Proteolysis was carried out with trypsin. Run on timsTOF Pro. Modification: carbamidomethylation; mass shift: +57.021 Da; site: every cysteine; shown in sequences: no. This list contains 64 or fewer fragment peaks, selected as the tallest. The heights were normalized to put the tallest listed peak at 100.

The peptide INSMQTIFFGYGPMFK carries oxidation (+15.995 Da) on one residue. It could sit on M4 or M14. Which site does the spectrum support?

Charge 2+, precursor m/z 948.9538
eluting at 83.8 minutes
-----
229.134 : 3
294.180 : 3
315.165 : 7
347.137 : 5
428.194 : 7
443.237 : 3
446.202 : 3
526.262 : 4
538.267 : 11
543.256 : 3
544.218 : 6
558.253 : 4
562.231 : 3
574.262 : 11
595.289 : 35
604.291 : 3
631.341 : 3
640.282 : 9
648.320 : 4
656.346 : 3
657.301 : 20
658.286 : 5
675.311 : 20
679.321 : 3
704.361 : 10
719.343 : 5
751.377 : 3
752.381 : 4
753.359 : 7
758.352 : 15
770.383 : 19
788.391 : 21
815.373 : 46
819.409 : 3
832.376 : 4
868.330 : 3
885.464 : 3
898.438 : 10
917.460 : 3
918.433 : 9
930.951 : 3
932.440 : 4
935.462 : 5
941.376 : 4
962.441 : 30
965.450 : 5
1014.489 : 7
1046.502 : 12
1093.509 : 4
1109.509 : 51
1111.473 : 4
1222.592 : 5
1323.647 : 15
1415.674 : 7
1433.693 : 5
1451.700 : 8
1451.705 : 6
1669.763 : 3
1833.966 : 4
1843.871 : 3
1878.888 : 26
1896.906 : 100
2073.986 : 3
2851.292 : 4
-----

Looking at y7 at 815.373, y8 at 962.441 and y9 at 1109.509, the match is with M14, not with M4. The site of modification is M14; the peptide is INSMQTIFFGYGPM(ox)FK.

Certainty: confident
Fragment annotation: 294.180 -> y2; 315.165 -> b3; 347.137 -> internal-SMQ; 428.194 -> b4-H2O; 446.202 -> b4; 538.267 -> y4; 574.262 -> b5; 595.289 -> y5; 657.301 -> b6-H2O; 658.286 -> b6-NH3; 675.311 -> b6; 751.377 -> y7-CH4SO; 758.352 -> y6; 770.383 -> b7-H2O; 788.391 -> b7; 815.373 -> y7; 898.438 -> y8-CH4SO; 917.460 -> b8-H2O; 918.433 -> b8-NH3; 935.462 -> b8; 962.441 -> y8; 1109.509 -> y9; 1222.592 -> y10; 1323.647 -> y11; 1433.693 -> y12-H2O; 1451.705 -> y12; 1669.763 -> y14; 1896.906 -> precursor